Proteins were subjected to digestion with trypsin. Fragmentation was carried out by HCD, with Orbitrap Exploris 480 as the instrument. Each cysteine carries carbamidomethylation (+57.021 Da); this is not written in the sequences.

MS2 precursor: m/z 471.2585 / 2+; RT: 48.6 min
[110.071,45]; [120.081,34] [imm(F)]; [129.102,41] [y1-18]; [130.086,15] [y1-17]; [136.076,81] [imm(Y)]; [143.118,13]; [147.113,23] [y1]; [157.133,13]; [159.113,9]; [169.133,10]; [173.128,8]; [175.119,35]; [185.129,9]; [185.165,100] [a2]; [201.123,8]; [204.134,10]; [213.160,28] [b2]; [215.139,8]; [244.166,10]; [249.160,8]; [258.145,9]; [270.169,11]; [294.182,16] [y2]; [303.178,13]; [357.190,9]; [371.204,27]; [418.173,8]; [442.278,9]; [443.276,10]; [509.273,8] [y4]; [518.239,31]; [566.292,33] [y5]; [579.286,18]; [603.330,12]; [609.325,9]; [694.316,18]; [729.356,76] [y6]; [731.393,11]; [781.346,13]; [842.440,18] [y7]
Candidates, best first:
1. VLYGSQFK, 99%
Modifications: none
Calculated monoisotopic mass: 940.5018 Da
Mass error: +0.7 ppm
Matched intensity: 54%
Cleavages seen: 6 of 7
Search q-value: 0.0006
Precursor neutral mass: 940.502 Da
Stretches of unproven order: S5-Q6